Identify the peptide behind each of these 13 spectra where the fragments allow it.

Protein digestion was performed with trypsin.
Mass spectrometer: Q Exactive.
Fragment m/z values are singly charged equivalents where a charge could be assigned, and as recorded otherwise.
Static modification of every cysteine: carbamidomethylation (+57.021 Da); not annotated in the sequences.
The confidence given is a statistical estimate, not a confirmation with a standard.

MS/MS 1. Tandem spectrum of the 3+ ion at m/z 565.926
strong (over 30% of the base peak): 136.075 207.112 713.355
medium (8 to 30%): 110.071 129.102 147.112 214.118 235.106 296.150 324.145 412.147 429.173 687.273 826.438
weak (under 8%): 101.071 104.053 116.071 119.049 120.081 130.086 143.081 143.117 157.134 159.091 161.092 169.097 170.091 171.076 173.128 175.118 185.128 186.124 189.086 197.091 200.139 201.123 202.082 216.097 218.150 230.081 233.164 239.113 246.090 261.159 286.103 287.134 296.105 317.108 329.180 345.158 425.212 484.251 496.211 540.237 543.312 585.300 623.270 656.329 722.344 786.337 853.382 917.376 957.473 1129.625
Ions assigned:
104.053 → Imm-M
110.071 → Imm-H
129.102 → y1-H2O
130.086 → y1-NH3
136.075 → Imm-Y
147.112 → y1
161.092 → int(ST-CO)
171.076 → int(ST-H2O)
189.086 → int(ST)
200.139 → y2-H2O
201.123 → y2-NH3
202.082 → int(SN)
207.112 → a2
218.150 → y2
235.106 → b2
239.113 → int(TH)
246.090 → int(NM)
317.108 → int(DSN)
329.180 → y3-H2O
484.251 → y4
585.300 → y5
656.329 → y6
713.355 → y7
826.438 → y8
957.473 → y9
Candidate sequences:
  AYSTDSNMLGATHEAK - 0.99
Modifications: none | Elemental formula: C70H110N20O27S | Calculated monoisotopic mass: 1694.7570 Da | Explained intensity: 59%

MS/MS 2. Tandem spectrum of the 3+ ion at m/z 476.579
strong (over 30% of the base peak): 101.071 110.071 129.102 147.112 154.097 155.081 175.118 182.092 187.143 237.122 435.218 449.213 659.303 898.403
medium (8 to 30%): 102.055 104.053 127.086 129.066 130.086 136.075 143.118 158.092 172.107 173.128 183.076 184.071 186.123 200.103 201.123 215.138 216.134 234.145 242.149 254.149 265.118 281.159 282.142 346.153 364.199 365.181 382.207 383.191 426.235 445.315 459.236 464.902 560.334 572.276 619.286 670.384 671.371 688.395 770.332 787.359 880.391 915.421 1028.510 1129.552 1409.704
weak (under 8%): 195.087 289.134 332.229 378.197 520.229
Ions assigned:
101.071 → a1
110.071 → Imm-H
129.102 → y1-H2O
130.086 → y1-NH3
147.112 → y1
172.107 → a2
173.128 → int(VT-CO)
182.092 → b2-H2O
183.076 → b2-NH3
187.143 → int(TI-CO)
195.087 → int(HG)
200.103 → b2
201.123 → int(VT)
215.138 → int(TI)
216.134 → y2-H2O
234.145 → y2
242.149 → int(IQ)
281.159 → b3-H2O
282.142 → b3-NH3
378.197 → y4
382.207 → b4-H2O
383.191 → b4-NH3
435.218 → y5
449.213 → y9-H2O^2
572.276 → y6
659.303 → y7
770.332 → y8-NH3
787.359 → y8
898.403 → y9-NH3
915.421 → y9
1028.510 → y10
1129.552 → y11
Candidate sequences:
  QAVTIQQSHGGSSK - 0.99
Modifications: none | Elemental formula: C58H98N20O22 | Calculated monoisotopic mass: 1426.7165 Da | Explained intensity: 59%

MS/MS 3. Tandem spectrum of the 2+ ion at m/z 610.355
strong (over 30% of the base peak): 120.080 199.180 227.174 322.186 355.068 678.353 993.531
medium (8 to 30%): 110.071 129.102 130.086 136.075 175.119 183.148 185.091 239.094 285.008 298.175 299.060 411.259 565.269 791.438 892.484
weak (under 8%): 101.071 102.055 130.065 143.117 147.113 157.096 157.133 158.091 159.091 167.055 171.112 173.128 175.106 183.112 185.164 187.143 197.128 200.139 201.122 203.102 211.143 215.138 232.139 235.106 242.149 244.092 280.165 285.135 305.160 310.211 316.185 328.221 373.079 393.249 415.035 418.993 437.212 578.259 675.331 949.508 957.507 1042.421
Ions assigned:
101.071 → Imm-Q
120.080 → Imm-F
158.091 → y1-NH3
175.106 → int(TT-CO)
175.119 → y1
185.091 → int(TT-H2O)
187.143 → int(IT-CO)
197.128 → int(IT-H2O)
199.180 → a2
203.102 → int(TT)
215.138 → int(IT)
227.174 → b2
242.149 → int(LQ)
244.092 → int(QD)
298.175 → int(ITT-H2O)
305.160 → y2-NH3
310.211 → b3-H2O
316.185 → int(ITT)
322.186 → y2
328.221 → b3
411.259 → b4-H2O
437.212 → y3
565.269 → y4
678.353 → y5
791.438 → y6
892.484 → y7
993.531 → y8
Candidate sequences:
  LITTILQDFR - 0.99
Modifications: none | Elemental formula: C56H94N14O16 | Calculated monoisotopic mass: 1218.6972 Da | Explained intensity: 69%

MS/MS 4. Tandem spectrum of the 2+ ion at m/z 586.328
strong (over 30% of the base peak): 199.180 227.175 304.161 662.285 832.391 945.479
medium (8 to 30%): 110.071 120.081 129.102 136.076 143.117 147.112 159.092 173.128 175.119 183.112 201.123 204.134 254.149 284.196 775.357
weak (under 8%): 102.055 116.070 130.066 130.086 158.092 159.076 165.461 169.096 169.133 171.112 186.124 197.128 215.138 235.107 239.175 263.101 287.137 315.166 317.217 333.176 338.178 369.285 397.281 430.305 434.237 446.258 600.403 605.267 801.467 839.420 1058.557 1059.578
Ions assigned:
102.055 → Imm-E
143.117 → int(IG-CO)
158.092 → y1-NH3
159.092 → Imm-W
171.112 → int(IG)
175.119 → y1
199.180 → a2
227.175 → b2
284.196 → int(LIG)
287.137 → y2-NH3
304.161 → y2
369.285 → a4
397.281 → b4
605.267 → y4
662.285 → y5
832.391 → y7
945.479 → y8
1058.557 → y9
Candidate sequences:
  LLIGLGWDER - 0.70
  ILIGLGWDER - 0.25

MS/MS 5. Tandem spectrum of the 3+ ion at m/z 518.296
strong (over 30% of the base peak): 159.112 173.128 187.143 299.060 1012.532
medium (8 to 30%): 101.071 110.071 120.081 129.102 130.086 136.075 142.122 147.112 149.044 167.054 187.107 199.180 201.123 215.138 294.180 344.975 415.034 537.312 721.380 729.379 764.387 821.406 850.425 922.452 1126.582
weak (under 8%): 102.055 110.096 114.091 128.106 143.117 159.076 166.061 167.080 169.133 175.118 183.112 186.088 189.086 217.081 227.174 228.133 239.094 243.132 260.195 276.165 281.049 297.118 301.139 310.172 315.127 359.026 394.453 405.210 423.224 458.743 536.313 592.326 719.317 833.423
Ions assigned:
110.071 → Imm-H
129.102 → y1-H2O
130.086 → y1-NH3
147.112 → y1
173.128 → a2
183.112 → b2-H2O
201.123 → b2
260.195 → y2
592.326 → y6
729.379 → y7
1012.532 → y10
1126.582 → y11
Candidate sequences:
  TVLLNPSVHSGTSLK - 0.99
Modifications: none | Elemental formula: C68H117N19O22 | Calculated monoisotopic mass: 1551.8621 Da | Explained intensity: 30%

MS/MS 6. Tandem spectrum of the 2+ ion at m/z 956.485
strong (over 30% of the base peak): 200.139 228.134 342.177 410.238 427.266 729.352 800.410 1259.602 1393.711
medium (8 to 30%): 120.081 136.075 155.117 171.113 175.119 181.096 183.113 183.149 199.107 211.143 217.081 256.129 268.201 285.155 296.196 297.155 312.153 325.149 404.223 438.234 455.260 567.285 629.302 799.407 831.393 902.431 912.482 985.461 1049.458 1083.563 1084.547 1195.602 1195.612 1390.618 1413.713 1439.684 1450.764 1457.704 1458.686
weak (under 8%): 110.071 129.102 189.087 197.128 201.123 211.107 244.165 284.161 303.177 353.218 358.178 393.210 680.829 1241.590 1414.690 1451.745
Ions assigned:
136.075 → Imm-Y
171.113 → int(IG)
175.119 → y1
181.096 → int(PT-H2O)
183.149 → int(LP-CO)
199.107 → int(PT)
200.139 → a2
211.107 → b2-NH3
211.143 → int(LP)
228.134 → b2
285.155 → b3
303.177 → y2
325.149 → b4-NH3
342.177 → b4
358.178 → int(PLM[Oxidation])
404.223 → y3
427.266 → a5
438.234 → b5-NH3
455.260 → b5
567.285 → y4
680.829 → y11^2
729.352 → y12^2
831.393 → y6
902.431 → y7
1049.458 → y8
1195.602 → y10-CH4SO
1241.590 → y10-H2O
1259.602 → y10
1393.711 → y12-CH4SO
1439.684 → y12-H2O
1457.704 → y12
Candidate sequences:
  NIGGLPTPLM[Oxidation]ATYYTQR - 0.99
Modifications: oxidation on M10 | Elemental formula: C85H134N22O26S | Calculated monoisotopic mass: 1910.9560 Da | Explained intensity: 68%

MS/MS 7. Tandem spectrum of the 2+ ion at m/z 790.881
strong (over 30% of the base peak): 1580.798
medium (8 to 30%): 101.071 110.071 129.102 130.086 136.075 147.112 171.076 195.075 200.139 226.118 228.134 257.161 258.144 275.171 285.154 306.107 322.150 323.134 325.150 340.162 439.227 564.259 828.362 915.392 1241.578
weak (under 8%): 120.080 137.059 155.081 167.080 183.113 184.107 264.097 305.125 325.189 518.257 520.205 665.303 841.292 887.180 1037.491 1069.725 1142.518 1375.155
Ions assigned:
101.071 → Imm-Q
129.102 → y1-H2O
130.086 → y1-NH3
136.075 → Imm-Y
147.112 → y1
184.107 → a2
195.075 → b2-NH3
200.139 → int(QV-CO)
226.118 → int(PQ)
228.134 → int(QV)
257.161 → y2-H2O
258.144 → y2-NH3
275.171 → y2
322.150 → b3-H2O
323.134 → b3-NH3
340.162 → b3
439.227 → b4
564.259 → y5
665.303 → y6
828.362 → y7
915.392 → y8
1142.518 → y10
1241.578 → y11
Candidate sequences:
  NPQVNLSYTSSDQK - 0.99
Modifications: none | Elemental formula: C66H105N19O26 | Calculated monoisotopic mass: 1579.7478 Da | Explained intensity: 60%

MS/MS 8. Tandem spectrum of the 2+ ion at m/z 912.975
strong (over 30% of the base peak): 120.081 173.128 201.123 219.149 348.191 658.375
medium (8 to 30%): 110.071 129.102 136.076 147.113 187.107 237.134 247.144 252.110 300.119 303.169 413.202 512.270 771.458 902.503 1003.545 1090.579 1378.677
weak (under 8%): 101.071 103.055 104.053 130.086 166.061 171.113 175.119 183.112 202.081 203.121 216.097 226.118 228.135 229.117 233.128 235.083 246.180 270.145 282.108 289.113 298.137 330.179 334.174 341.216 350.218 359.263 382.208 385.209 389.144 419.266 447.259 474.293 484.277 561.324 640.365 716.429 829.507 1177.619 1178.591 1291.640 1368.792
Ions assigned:
104.053 → Imm-M
120.081 → Imm-F
129.102 → y1-H2O
130.086 → y1-NH3
147.113 → y1
173.128 → a2
183.112 → b2-H2O
187.107 → int(VS)
201.123 → b2
202.081 → int(SN)
219.149 → int(VF-CO)
229.117 → int(DL)
246.180 → y2
247.144 → int(VF)
282.108 → int(PSD-H2O)
289.113 → int(SNS)
300.119 → int(PSD)
330.179 → b3-H2O
334.174 → int(FVS)
348.191 → b3
359.263 → y3
413.202 → int(LPSD)
419.266 → a4
447.259 → b4
474.293 → y4
512.270 → int(PSDLV)
561.324 → y5
640.365 → y6-H2O
658.375 → y6
771.458 → y7
902.503 → y8
1003.545 → y9
1090.579 → y10
1177.619 → y11
1291.640 → y12
1378.677 → y13
Candidate sequences:
  TVFVSNSSTMLPSDLVK - 0.99
Modifications: none | Elemental formula: C80H133N19O27S | Calculated monoisotopic mass: 1823.9339 Da | Explained intensity: 81%

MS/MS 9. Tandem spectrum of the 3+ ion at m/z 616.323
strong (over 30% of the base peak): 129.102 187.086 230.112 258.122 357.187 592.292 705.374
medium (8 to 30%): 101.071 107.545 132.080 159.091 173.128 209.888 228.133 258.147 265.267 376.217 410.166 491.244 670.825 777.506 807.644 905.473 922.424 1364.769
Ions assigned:
101.071 → Imm-Q
129.102 → y1-H2O
159.091 → Imm-W
228.133 → int(VQ)
230.112 → int(QT)
258.122 → b2
357.187 → b3
376.217 → y3
491.244 → y4
592.292 → y5
705.374 → y6
Candidate sequences:
  AWVQTQIDSLLTDTQK - 0.90
Modifications: none | Elemental formula: C81H131N21O28 | Calculated monoisotopic mass: 1845.9472 Da | Explained intensity: 69%

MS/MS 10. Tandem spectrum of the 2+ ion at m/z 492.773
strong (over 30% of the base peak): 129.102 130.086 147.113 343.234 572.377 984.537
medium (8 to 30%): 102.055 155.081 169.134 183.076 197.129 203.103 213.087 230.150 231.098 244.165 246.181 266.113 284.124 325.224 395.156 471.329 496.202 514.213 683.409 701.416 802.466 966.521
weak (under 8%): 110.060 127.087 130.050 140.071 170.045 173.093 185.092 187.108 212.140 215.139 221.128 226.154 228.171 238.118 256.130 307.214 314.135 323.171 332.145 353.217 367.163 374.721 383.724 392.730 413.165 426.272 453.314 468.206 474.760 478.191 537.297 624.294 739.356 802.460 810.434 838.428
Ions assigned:
102.055 → Imm-E
129.102 → y1-H2O
130.086 → y1-NH3
147.113 → y1
155.081 → a2
169.134 → int(PV-CO)
173.093 → int(AT)
183.076 → b2
197.129 → int(PV)
203.103 → int(TE-CO)
212.140 → int(TK-H2O)
213.087 → int(TE-H2O)
226.154 → int(KP)
228.171 → y2-H2O
230.150 → int(TK)
231.098 → int(TE)
246.181 → y2
256.130 → a3
266.113 → b3-H2O
284.124 → b3
314.135 → int(TET-H2O)
325.224 → y3-H2O
332.145 → int(TET)
343.234 → y3
392.730 → y7-H2O^2
395.156 → b4-H2O
413.165 → b4
426.272 → int(TKPV)
471.329 → y4
496.202 → b5-H2O
514.213 → b5
572.377 → y5
624.294 → b6-H2O
683.409 → y6-H2O
701.416 → y6
739.356 → b7
802.466 → y7
810.434 → a8
838.428 → b8
984.537 → prec
Candidate sequences:
  [Gln->pyro-Glu]-QATETKPVK - 0.99
Modifications: cyclisation to pyroglutamate on the N-terminus | Elemental formula: C43H73N11O15 | Calculated monoisotopic mass: 983.5288 Da | Explained intensity: 88%

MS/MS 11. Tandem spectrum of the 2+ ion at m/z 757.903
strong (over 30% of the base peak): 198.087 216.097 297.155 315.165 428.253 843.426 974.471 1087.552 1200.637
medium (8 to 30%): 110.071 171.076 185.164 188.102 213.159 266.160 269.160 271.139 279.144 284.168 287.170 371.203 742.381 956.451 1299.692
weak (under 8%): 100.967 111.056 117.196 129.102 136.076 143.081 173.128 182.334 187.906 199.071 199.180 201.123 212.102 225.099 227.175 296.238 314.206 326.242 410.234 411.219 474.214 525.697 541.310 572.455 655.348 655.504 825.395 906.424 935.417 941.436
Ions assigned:
110.071 → Imm-H
129.102 → y1-H2O
173.128 → int(TV-CO)
185.164 → int(VI-CO)
188.102 → a2
198.087 → b2-H2O
199.071 → b2-NH3
199.180 → int(II-CO)
201.123 → int(TV)
213.159 → int(VI)
216.097 → b2
225.099 → int(SH)
227.175 → int(II)
266.160 → y2-H2O
284.168 → y2
287.170 → a3
297.155 → b3-H2O
314.206 → int(TVI)
315.165 → b3
326.242 → int(VII)
371.203 → y3
410.234 → b4-H2O
411.219 → b4-NH3
428.253 → b4
541.310 → y5
655.348 → y6
742.381 → y7
843.426 → y8
956.451 → y9-H2O
974.471 → y9
1087.552 → y10
1200.637 → y11
1299.692 → y12
Candidate sequences:
  NTVIIMTSNLGSHK - 0.99
Modifications: none | Elemental formula: C64H111N19O21S | Calculated monoisotopic mass: 1513.7923 Da | Explained intensity: 88%

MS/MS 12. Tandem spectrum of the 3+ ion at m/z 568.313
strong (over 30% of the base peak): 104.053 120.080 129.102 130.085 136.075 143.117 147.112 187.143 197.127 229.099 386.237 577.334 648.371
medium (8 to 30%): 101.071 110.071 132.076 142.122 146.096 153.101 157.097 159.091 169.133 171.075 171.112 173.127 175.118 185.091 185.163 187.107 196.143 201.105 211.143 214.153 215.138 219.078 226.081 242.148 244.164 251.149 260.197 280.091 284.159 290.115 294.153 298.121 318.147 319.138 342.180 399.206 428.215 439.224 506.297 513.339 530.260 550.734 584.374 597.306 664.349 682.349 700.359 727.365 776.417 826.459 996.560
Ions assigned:
101.071 → Imm-Q
104.053 → Imm-M
129.102 → y1-H2O
130.085 → y1-NH3
147.112 → y1
187.143 → a2
197.127 → b2-H2O
215.138 → b2
260.197 → y2
284.159 → b3-H2O
290.115 → int(AAM[Oxidation])
318.147 → int(AM[Oxidation]V)
342.180 → int(PML)
399.206 → int(PMLG)
506.297 → y4
513.339 → y5-CH4SO
530.260 → b5
577.334 → y5
584.374 → y6-CH4SO
648.371 → y6
682.349 → b7-H2O
700.359 → b7
Candidate sequences:
  ITSPMLGLNQAAM[Oxidation]VLK - 0.99
Modifications: oxidation on M13 | Elemental formula: C74H131N19O22S2 | Calculated monoisotopic mass: 1701.9157 Da | Explained intensity: 44%

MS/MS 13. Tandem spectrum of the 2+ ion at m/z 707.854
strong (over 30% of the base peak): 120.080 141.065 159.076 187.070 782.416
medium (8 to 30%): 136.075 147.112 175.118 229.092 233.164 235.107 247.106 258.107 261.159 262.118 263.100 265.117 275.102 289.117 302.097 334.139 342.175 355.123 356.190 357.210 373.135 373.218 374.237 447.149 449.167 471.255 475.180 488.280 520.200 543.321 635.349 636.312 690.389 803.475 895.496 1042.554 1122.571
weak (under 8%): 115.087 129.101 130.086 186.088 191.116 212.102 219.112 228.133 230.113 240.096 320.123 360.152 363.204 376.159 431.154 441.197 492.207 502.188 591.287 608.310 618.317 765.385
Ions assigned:
120.080 → Imm-F
129.101 → y1-H2O
130.086 → y1-NH3
147.112 → y1
159.076 → a2
187.070 → b2
228.133 → int(NL)
229.092 → int(NN)
230.113 → a3
233.164 → int(FI-CO)
235.107 → int(DF-CO)
240.096 → b3-H2O
258.107 → b3
261.159 → int(FI)
262.118 → int(FN)
263.100 → int(DF)
302.097 → int(DAD)
334.139 → int(ADF)
342.175 → int(NNL)
355.123 → b4-H2O
357.210 → y3-NH3
373.135 → b4
374.237 → y3
376.159 → int(FNN)
449.167 → int(DADF)
471.255 → y4-NH3
488.280 → y4
492.207 → a5
502.188 → b5-H2O
520.200 → b5
618.317 → y5-NH3
635.349 → y5
765.385 → y6-NH3
782.416 → y6
895.496 → y7
Candidate sequences:
  ADADFIFFNNLK - 0.99
Modifications: none | Elemental formula: C67H95N15O19 | Calculated monoisotopic mass: 1413.6929 Da | Explained intensity: 67%